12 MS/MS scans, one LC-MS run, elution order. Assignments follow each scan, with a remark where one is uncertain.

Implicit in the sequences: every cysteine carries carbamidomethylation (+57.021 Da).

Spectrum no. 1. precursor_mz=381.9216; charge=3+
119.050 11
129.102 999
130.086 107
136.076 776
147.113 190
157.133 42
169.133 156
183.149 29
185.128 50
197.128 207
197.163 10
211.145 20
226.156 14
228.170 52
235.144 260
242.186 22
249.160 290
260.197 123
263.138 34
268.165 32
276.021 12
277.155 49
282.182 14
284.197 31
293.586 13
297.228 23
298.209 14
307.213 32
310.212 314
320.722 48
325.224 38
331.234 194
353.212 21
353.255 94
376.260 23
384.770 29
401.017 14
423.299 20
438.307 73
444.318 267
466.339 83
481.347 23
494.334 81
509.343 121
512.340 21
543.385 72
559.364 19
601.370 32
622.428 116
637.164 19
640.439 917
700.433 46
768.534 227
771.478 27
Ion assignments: 129.102 = y1-H2O | 130.086 = y1-NH3 | 136.076 = Y immonium | 147.113 = y1 | 157.133 = internal LA-CO | 169.133 = internal PV-CO | 185.128 = internal LA | 197.128 = internal PV | 226.156 = internal KP | 228.170 = internal VK | 235.144 = internal YV-CO | 242.186 = y2-H2O | 249.160 = a2 | 260.197 = y2 | 263.138 = internal YV | 277.155 = b2 | 284.197 = internal VLA | 310.212 = internal PVL | 320.722 = y6 2+ | 325.224 = internal VKP | 331.234 = y3 | 376.260 = y7-NH3 2+ | 384.770 = y7 2+ | 438.307 = internal KPVL | 444.318 = y4 | 494.334 = internal PVLAL | 543.385 = y5 | 601.370 = b5 | 640.439 = y6 | 700.433 = b6 | 768.534 = y7
Top candidate: LYVKPVLALK (prob. 0.99)
Monoisotopic mass: 1142.7427 Da | Observed mass: 1142.743 Da

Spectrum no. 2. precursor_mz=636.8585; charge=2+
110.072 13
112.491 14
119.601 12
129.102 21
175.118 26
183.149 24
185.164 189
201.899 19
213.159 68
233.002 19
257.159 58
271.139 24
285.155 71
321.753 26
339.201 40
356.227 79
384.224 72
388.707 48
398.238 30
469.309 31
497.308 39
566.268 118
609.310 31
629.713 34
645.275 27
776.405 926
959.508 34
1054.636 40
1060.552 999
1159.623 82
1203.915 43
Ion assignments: 175.118 = y1 | 185.164 = a2 | 213.159 = b2 | 271.139 = internal VGGG | 285.155 = internal GGGL | 356.227 = a5 | 384.224 = b5 | 388.707 = y8 2+ | 497.308 = b6 | 566.268 = y6 | 776.405 = y8 | 1060.552 = y12 | 1159.623 = y13
Top candidate: IVGGGLPIGGYGGR (prob. 0.90)
Monoisotopic mass: 1271.6986 Da | Observed mass: 1271.702 Da

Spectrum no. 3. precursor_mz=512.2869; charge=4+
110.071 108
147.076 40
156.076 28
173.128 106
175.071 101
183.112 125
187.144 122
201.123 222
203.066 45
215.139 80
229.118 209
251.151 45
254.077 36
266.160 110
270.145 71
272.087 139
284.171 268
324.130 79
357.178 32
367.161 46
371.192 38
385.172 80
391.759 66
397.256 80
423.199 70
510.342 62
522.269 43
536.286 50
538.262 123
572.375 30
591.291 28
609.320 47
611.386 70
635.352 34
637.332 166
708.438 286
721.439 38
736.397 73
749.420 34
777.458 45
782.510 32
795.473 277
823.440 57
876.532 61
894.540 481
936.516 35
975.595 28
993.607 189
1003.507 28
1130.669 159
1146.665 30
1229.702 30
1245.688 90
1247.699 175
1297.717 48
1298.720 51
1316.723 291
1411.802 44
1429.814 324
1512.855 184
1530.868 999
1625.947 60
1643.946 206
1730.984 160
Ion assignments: 110.071 = H immonium | 147.076 = internal SS-CO | 175.071 = internal SS | 187.144 = internal IT-CO | 201.123 = a2 | 203.066 = internal DS | 215.139 = internal IT | 229.118 = b2 | 251.151 = internal IH | 266.160 = y2-H2O | 284.171 = y2 | 324.130 = internal ADH | 385.172 = b4-H2O | 397.256 = y3 | 423.199 = internal ADHV | 510.342 = y4 | 611.386 = y5 | 708.438 = y6 | 777.458 = y7-H2O | 795.473 = y7 | 876.532 = y8-H2O | 894.540 = y8 | 975.595 = y9-H2O | 993.607 = y9 | 1130.669 = y10 | 1245.688 = y11 | 1298.720 = y12-H2O | 1316.723 = y12 | 1411.802 = y13-H2O | 1429.814 = y13 | 1512.855 = y14-H2O | 1530.868 = y14 | 1625.947 = y15-H2O | 1643.946 = y15 | 1730.984 = y16
Top candidate: LDSSITIADHVVSPTLIHK (prob. 0.99)
Monoisotopic mass: 2045.1157 Da | Observed mass: 2045.118 Da

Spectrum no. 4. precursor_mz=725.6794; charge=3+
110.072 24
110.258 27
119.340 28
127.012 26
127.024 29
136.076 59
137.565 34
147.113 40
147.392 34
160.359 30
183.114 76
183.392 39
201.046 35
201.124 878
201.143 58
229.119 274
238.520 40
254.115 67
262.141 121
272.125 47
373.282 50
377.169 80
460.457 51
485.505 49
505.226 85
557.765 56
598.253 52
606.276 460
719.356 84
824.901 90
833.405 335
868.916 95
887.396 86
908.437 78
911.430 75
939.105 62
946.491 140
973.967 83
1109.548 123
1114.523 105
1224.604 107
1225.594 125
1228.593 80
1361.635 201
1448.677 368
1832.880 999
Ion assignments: 110.072 = H immonium | 136.076 = Y immonium | 147.113 = y1 | 201.124 = a2 | 229.119 = b2 | 254.115 = internal PSS-H2O | 262.141 = y2 | 272.125 = internal PSS | 377.169 = y3 | 505.226 = y4 | 606.276 = y5 | 719.356 = y6 | 824.901 = y14 2+ | 833.405 = y7 | 908.437 = y16-NH3 2+ | 946.491 = y8 | 973.967 = y17 2+ | 1109.548 = y9 | 1361.635 = y11 | 1448.677 = y12 | 1832.880 = y16
Top candidate: DLNPSSISHDYINITQDDK (prob. 0.99)
Monoisotopic mass: 2174.0128 Da | Observed mass: 2174.016 Da

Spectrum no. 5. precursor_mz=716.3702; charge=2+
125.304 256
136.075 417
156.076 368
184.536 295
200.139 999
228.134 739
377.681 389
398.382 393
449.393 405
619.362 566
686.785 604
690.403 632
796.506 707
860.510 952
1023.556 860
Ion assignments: 136.075 = Y immonium | 619.362 = y5 | 690.403 = y6 | 796.506 = y8-CH4SO | 860.510 = y8 | 1023.556 = y9
Top candidate: GSTYYGIALALM(ox)R (prob. 0.90)
Monoisotopic mass: 1430.7228 Da | Observed mass: 1430.726 Da

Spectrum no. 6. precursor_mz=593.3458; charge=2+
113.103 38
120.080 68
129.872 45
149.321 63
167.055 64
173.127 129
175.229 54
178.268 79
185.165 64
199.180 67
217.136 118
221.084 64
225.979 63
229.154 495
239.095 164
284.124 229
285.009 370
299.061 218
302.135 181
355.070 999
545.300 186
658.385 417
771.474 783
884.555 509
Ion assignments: 284.124 = b3-H2O | 302.135 = b3 | 545.300 = y4 | 658.385 = y5 | 771.474 = y6 | 884.555 = y7
Top candidate: DSVILLEQIR (prob. 0.90)
Monoisotopic mass: 1184.6765 Da | Observed mass: 1184.677 Da

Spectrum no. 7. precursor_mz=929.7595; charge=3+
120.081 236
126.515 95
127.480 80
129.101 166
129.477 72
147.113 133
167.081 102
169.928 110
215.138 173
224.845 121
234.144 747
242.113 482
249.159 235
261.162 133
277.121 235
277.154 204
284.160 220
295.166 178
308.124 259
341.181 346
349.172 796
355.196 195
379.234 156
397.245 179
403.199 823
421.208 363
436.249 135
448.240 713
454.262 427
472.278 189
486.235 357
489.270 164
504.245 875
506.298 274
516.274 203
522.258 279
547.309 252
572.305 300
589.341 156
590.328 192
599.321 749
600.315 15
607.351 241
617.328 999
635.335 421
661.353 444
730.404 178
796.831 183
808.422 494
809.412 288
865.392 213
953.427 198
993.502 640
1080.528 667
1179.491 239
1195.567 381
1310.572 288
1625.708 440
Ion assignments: 120.081 = F immonium | 129.101 = y1-H2O | 147.113 = y1 | 234.144 = y2 | 242.113 = b3-H2O | 349.172 = y3 | 355.196 = b4-H2O | 448.240 = y4 | 547.309 = y5 | 661.353 = y6 | 808.422 = y7 | 865.392 = b8 | 953.427 = y18-NH3 2+ | 993.502 = y9 | 1080.528 = y10 | 1195.567 = y11 | 1310.572 = y12 | 1625.708 = y15
Top candidate: ATSLFETDPSISNNDDSGQFNVVDSK (prob. 0.99)
Monoisotopic mass: 2786.2519 Da | Observed mass: 2786.257 Da

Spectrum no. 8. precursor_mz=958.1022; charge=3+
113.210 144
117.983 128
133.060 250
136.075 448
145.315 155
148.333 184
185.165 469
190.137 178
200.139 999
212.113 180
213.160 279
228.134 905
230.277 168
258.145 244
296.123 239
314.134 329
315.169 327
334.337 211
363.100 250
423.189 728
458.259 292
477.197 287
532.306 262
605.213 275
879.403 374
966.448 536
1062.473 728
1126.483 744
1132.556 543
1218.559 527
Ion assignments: 136.075 = Y immonium | 200.139 = a2 | 228.134 = b2 | 258.145 = y2-H2O | 296.123 = internal PDT-H2O | 314.134 = internal PDT | 315.169 = b3 | 423.189 = y3 | 458.259 = y4-CH4SO | 477.197 = internal PDTY | 879.403 = y7 | 966.448 = y8 | 1062.473 = y9-CH4SO | 1126.483 = y9
Top candidate: NISPDTYIENNLSEGVCSDLEVM(ox)EK (prob. 0.90)
Monoisotopic mass: 2871.2790 Da | Observed mass: 2871.285 Da

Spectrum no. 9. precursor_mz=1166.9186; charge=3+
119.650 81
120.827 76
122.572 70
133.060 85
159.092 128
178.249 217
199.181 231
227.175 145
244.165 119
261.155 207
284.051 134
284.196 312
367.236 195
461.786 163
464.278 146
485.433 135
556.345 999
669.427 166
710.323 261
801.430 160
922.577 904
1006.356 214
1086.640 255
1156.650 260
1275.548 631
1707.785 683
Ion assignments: 261.155 = y2 | 367.236 = internal PGVL | 461.786 = y9 2+ | 556.345 = y5 | 669.427 = y6 | 922.577 = y9 | 1156.650 = y11 | 1275.548 = b12
Top candidate: M(ox)FSPSPAHFGAEPNSNTNVIDLAYPGVLPVVNK (prob. 0.60)
Observed mass: 3497.734 Da

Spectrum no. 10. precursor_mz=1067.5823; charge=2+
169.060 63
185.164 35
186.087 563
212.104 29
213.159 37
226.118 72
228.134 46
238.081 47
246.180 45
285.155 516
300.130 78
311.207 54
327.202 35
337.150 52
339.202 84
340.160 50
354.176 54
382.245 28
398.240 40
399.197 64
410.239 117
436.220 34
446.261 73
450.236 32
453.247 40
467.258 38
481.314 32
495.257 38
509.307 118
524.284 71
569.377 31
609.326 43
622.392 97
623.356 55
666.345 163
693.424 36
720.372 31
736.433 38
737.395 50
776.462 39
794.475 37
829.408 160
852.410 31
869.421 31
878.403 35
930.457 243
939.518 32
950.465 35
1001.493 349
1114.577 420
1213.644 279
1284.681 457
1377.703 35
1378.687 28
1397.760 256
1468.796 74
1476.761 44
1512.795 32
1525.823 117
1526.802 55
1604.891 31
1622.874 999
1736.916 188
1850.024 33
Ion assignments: 169.060 = b2-NH3 | 185.164 = internal VI-CO | 186.087 = b2 | 212.104 = internal NP | 213.159 = internal VI | 226.118 = internal PGA | 228.134 = internal QV | 246.180 = y2 | 285.155 = b3 | 327.202 = internal VIN | 339.202 = internal PGAI | 340.160 = internal NPGA | 398.240 = b4 | 410.239 = internal PGAIA | 446.261 = y4 | 495.257 = b5-NH3 | 509.307 = internal PGAIAV | 609.326 = b6 | 720.372 = b8-NH3 | 737.395 = b8 | 829.408 = y7 | 930.457 = y8 | 1001.493 = y9 | 1114.577 = y10 | 1213.644 = y11 | 1284.681 = y12 | 1397.760 = y13 | 1468.796 = b15 | 1525.823 = b16 | 1622.874 = y16 | 1736.916 = y17 | 1850.024 = y18
Top candidate: GQVINPGAIAVLATYGYAEVK (prob. 0.99)
Monoisotopic mass: 2133.1470 Da | Observed mass: 2133.150 Da

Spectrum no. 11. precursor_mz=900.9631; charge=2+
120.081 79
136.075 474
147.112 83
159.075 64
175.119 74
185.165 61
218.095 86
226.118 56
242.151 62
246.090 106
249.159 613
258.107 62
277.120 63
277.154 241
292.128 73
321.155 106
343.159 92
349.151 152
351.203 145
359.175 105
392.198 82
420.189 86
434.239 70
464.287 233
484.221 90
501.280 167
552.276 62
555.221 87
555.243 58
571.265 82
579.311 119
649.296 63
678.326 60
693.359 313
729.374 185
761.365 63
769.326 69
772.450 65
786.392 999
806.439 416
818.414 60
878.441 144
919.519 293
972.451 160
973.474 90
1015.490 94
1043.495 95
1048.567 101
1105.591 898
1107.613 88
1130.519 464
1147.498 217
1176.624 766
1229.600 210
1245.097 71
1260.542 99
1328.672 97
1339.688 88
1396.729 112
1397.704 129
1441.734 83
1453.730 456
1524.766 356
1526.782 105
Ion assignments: 120.081 = F immonium | 136.075 = Y immonium | 147.112 = y1 | 249.159 = a2 | 258.107 = internal AGE | 277.154 = b2 | 292.128 = internal YAG | 343.159 = internal LND | 349.151 = internal YAGG | 351.203 = y3 | 464.287 = y4 | 579.311 = y5 | 678.326 = b7-H2O | 693.359 = y6 | 806.439 = y7 | 919.519 = y8 | 1048.567 = y9 | 1105.591 = y10 | 1176.624 = y11 | 1339.688 = y12 | 1453.730 = y14 | 1524.766 = y15
Top candidate: IYAGGYAGEILNDLGFK (prob. 0.99)
Monoisotopic mass: 1799.9094 Da | Observed mass: 1799.912 Da

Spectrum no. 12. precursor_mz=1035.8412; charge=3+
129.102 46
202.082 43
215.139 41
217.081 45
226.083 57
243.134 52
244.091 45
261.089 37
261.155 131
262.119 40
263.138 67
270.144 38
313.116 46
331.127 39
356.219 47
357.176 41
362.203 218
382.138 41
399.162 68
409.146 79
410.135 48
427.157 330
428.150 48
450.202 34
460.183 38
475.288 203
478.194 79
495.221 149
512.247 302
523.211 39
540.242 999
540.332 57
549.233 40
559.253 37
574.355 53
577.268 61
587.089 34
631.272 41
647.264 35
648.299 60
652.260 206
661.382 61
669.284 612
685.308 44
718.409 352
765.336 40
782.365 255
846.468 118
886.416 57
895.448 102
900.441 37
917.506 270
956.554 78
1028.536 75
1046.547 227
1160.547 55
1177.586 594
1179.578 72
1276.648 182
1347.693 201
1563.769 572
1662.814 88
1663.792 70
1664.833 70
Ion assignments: 129.102 = y1-H2O | 202.082 = internal NS | 215.139 = internal LT | 217.081 = internal SE | 226.083 = b2 | 243.134 = internal IE | 244.091 = internal EN | 261.089 = internal ME | 261.155 = y2 | 262.119 = internal NF | 313.116 = b3 | 331.127 = internal SEN | 356.219 = internal IEL | 357.176 = internal NIE | 362.203 = y3 | 399.162 = a4 | 409.146 = b4-H2O | 410.135 = b4-NH3 | 427.157 = b4 | 460.183 = internal MEAQ | 475.288 = y4 | 478.194 = internal SENF | 512.247 = a5 | 523.211 = b5-NH3 | 540.242 = b5 | 574.355 = y5 | 652.260 = b6-NH3 | 661.382 = y6 | 669.284 = b6 | 718.409 = y7 | 765.336 = b7-NH3 | 782.365 = b7 | 846.468 = y8 | 895.448 = b8 | 917.506 = y9 | 1028.536 = y10-H2O | 1046.547 = y10 | 1177.586 = y11 | 1276.648 = y12 | 1347.693 = y13 | 1563.769 = y15
Top candidate: (pyro)-QNSNIELIASENFVSEAVMEAQGSVLTNK (prob. 0.99)
Monoisotopic mass: 3104.4972 Da | Observed mass: 3104.502 Da

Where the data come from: The sample derives from Staphylococcus aureus. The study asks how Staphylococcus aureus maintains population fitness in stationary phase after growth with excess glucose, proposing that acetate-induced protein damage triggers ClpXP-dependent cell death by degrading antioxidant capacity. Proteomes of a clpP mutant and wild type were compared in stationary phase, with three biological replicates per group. enzyme=trypsin. Instrument: Orbitrap Fusion Lumos.